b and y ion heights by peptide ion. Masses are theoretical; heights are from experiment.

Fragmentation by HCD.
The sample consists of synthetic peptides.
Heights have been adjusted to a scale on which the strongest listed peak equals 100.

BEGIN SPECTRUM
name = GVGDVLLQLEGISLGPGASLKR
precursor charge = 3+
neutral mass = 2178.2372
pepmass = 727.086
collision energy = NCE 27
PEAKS
picco 157.097 int. 42 "b2"
picco 175.119 int. 5 "y1"
picco 214.119 int. 9 "b3"
picco 303.214 int. 1 "y2"
picco 329.146 int. 29 "b4"
picco 364.724 int. 12 "y7++"
picco 393.235 int. 11 "y8++"
picco 416.298 int. 1 "y3"
picco 428.214 int. 25 "b5"
picco 449.777 int. 3 "y9++"
picco 493.293 int. 8 "y10++"
picco 503.330 int. 4 "y4"
picco 541.298 int. 14 "b6"
picco 549.835 int. 2 "y11++"
picco 574.367 int. 1 "y5"
picco 578.346 int. 11 "y12++"
picco 631.389 int. 2 "y6"
picco 642.867 int. 15 "y13++"
picco 654.382 int. 10 "b7"
picco 699.409 int. 29 "y14++"
picco 728.441 int. 18 "y7"
picco 763.438 int. 55 "y15++"
picco 782.441 int. 3 "b8"
picco 785.463 int. 27 "y8"
picco 819.981 int. 89 "y16++"
picco 876.523 int. 94 "y17++"
picco 895.525 int. 2 "b9"
picco 898.547 int. 6 "y9"
picco 926.057 int. 29 "y18++"
picco 983.570 int. 11 "y19++"
picco 985.579 int. 14 "y10"
picco 1003.070 int. 2 "b21++"
picco 1012.081 int. 100 "y20++"
picco 1024.567 int. 1 "b10"
picco 1081.589 int. 2 "b11"
picco 1098.663 int. 2 "y11"
picco 1155.684 int. 7 "y12"
picco 1194.673 int. 1 "b12"
picco 1281.705 int. 1 "b13"
picco 1284.727 int. 4 "y13"
picco 1397.811 int. 2 "y14"
picco 1451.810 int. 1 "b15"
picco 1525.870 int. 1 "y15"
picco 1638.954 int. 1 "y16"
END SPECTRUM

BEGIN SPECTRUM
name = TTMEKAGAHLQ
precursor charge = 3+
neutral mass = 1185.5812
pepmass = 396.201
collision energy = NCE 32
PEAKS
picco 147.076 int. 100 "y1"
picco 203.103 int. 23 "b2"
picco 260.160 int. 42 "y2"
picco 362.709 int. 15 "y7++"
picco 397.219 int. 39 "y3"
picco 427.230 int. 7 "y8++"
picco 468.257 int. 11 "y4"
picco 492.750 int. 15 "y9++"
picco 525.278 int. 48 "y5"
picco 543.274 int. 11 "y10++"
picco 596.315 int. 76 "y6"
picco 724.410 int. 40 "y7"
picco 853.453 int. 31 "y8"
END SPECTRUM

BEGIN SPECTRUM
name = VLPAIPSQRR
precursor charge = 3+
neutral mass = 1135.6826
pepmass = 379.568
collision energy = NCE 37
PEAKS
picco 166.114 int. 1 "y2++"
picco 175.119 int. 55 "y1"
picco 213.160 int. 11 "b2"
picco 273.659 int. 2 "y4++"
picco 322.185 int. 100 "y5++"
picco 331.220 int. 2 "y2"
picco 378.727 int. 23 "y6++"
picco 414.246 int. 40 "y7++"
picco 459.279 int. 2 "y3"
picco 462.772 int. 31 "y8++"
picco 519.314 int. 1 "y9++"
picco 546.311 int. 6 "y4"
picco 643.363 int. 43 "y5"
picco 756.448 int. 2 "y6"
picco 827.485 int. 3 "y7"
END SPECTRUM

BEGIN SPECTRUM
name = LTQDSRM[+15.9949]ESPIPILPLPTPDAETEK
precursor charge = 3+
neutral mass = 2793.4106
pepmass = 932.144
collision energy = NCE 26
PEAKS
picco 147.113 int. 1 "y1"
picco 215.139 int. 3 "b2"
picco 377.203 int. 1 "y3"
picco 395.185 int. 1 "y7++"
picco 494.235 int. 13 "y9++"
picco 506.246 int. 1 "y4"
picco 532.737 int. 5 "b9++"
picco 577.283 int. 5 "y5"
picco 581.264 int. 11 "b10++"
picco 599.304 int. 8 "y11++"
picco 637.806 int. 15 "b11++"
picco 655.846 int. 11 "y12++"
picco 686.332 int. 24 "b12++"
picco 742.874 int. 19 "b13++"
picco 760.914 int. 11 "y14++"
picco 789.362 int. 17 "y7"
picco 799.416 int. 10 "b14++"
picco 847.943 int. 3 "b15++"
picco 890.410 int. 2 "y8"
picco 977.436 int. 2 "b8"
picco 987.463 int. 61 "y9"
picco 1064.468 int. 11 "b9"
picco 1100.547 int. 5 "y10"
picco 1161.521 int. 2 "b10"
picco 1197.600 int. 100 "y11"
picco 1274.604 int. 56 "b11"
picco 1310.684 int. 8 "y12"
picco 1423.768 int. 2 "y13"
picco 1484.741 int. 5 "b13"
picco 1520.821 int. 9 "y14"
picco 1597.825 int. 12 "b14"
END SPECTRUM

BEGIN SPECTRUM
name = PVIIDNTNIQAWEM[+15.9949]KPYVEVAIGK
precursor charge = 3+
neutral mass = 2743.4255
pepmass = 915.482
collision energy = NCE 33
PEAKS
picco 147.113 int. 11 "y1"
picco 197.128 int. 100 "b2"
picco 204.134 int. 29 "y2"
picco 310.213 int. 48 "b3"
picco 317.218 int. 13 "y3"
picco 388.255 int. 19 "y4"
picco 423.297 int. 5 "b4"
picco 487.324 int. 8 "y5"
picco 538.324 int. 6 "b5"
picco 616.366 int. 8 "y6"
picco 753.414 int. 5 "b7"
picco 818.924 int. 5 "y14++"
picco 867.457 int. 8 "b8"
picco 975.551 int. 26 "y9"
picco 996.517 int. 5 "y17++"
picco 1103.646 int. 4 "y10"
picco 1161.575 int. 5 "y20++"
picco 1179.637 int. 5 "b11"
picco 1218.117 int. 5 "y21++"
picco 1379.724 int. 4 "y12"
picco 1565.803 int. 5 "y13"
END SPECTRUM

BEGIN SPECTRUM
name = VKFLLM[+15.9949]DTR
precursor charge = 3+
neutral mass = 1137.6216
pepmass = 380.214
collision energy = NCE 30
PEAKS
picco 175.119 int. 8 "y1"
picco 228.171 int. 5 "b2"
picco 269.618 int. 1 "y4++"
picco 276.167 int. 100 "y2"
picco 326.160 int. 3 "y5++"
picco 375.239 int. 6 "b3"
picco 391.194 int. 27 "y3"
picco 488.323 int. 6 "b4"
picco 520.284 int. 8 "y8++"
picco 538.229 int. 25 "y4"
picco 601.407 int. 4 "b5"
picco 651.313 int. 14 "y5"
picco 764.397 int. 12 "y6"
picco 911.466 int. 6 "y7"
END SPECTRUM

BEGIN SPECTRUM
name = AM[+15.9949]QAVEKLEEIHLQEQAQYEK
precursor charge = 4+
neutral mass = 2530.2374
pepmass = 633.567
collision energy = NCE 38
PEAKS
picco 147.113 int. 100 "y1"
picco 219.080 int. 87 "b2"
picco 276.155 int. 55 "y2"
picco 347.138 int. 57 "b3"
picco 418.175 int. 29 "b4"
picco 439.219 int. 93 "y3"
picco 517.244 int. 10 "b5"
picco 567.277 int. 42 "y4"
picco 629.327 int. 23 "y15+++"
picco 637.312 int. 66 "y10++"
picco 638.314 int. 68 "y5"
picco 693.854 int. 11 "y11++"
picco 698.349 int. 12 "b18+++"
picco 698.350 int. 12 "b12++"
picco 705.364 int. 5 "y17+++"
picco 758.376 int. 10 "y12++"
picco 766.373 int. 54 "y6"
picco 822.897 int. 22 "y13++"
picco 879.439 int. 41 "y14++"
picco 883.443 int. 7 "b15++"
picco 895.416 int. 57 "y7"
picco 943.486 int. 9 "y15++"
picco 1008.008 int. 12 "y16++"
picco 1023.474 int. 53 "y8"
picco 1136.558 int. 56 "y9"
picco 1145.551 int. 6 "b10"
picco 1273.617 int. 34 "y10"
picco 1386.701 int. 8 "y11"
END SPECTRUM

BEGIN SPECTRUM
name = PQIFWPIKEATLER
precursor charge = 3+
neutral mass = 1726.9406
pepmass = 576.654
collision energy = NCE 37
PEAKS
picco 175.119 int. 58 "y1"
picco 226.119 int. 100 "b2"
picco 304.162 int. 6 "y2"
picco 339.203 int. 43 "b3"
picco 417.246 int. 8 "y3"
picco 423.738 int. 16 "y7++"
picco 480.280 int. 4 "y8++"
picco 486.271 int. 28 "b4"
picco 518.293 int. 21 "y4"
picco 528.806 int. 37 "y9++"
picco 589.330 int. 67 "y5"
picco 621.846 int. 18 "y10++"
picco 672.350 int. 34 "b5"
picco 695.380 int. 2 "y11++"
picco 718.373 int. 97 "y6"
picco 751.922 int. 3 "y12++"
picco 769.403 int. 5 "b6"
picco 846.468 int. 96 "y7"
picco 882.487 int. 4 "b7"
picco 959.552 int. 24 "y8"
picco 1056.605 int. 100 "y9"
picco 1242.684 int. 12 "y10"
picco 1389.753 int. 7 "y11"
END SPECTRUM

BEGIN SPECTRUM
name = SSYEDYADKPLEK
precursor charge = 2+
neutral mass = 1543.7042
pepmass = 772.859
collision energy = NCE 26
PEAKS
picco 147.113 int. 24 "y1"
picco 175.071 int. 11 "b2"
picco 276.155 int. 14 "y2"
picco 338.135 int. 14 "b3"
picco 389.239 int. 3 "y3"
picco 467.177 int. 21 "b4"
picco 482.261 int. 7 "y8++"
picco 486.292 int. 80 "y4"
picco 539.774 int. 14 "y9++"
picco 582.204 int. 32 "b5"
picco 604.296 int. 35 "y10++"
picco 614.387 int. 62 "y5"
picco 685.827 int. 100 "y11++"
picco 729.343 int. 22 "y12++"
picco 729.414 int. 25 "y6"
picco 745.268 int. 18 "b6"
picco 800.451 int. 63 "y7"
picco 816.305 int. 12 "b7"
picco 931.332 int. 23 "b8"
picco 963.515 int. 58 "y8"
picco 1059.427 int. 7 "b9"
picco 1078.542 int. 79 "y9"
picco 1207.584 int. 45 "y10"
picco 1269.563 int. 10 "b11"
picco 1370.647 int. 13 "y11"
picco 1398.606 int. 17 "b12"
END SPECTRUM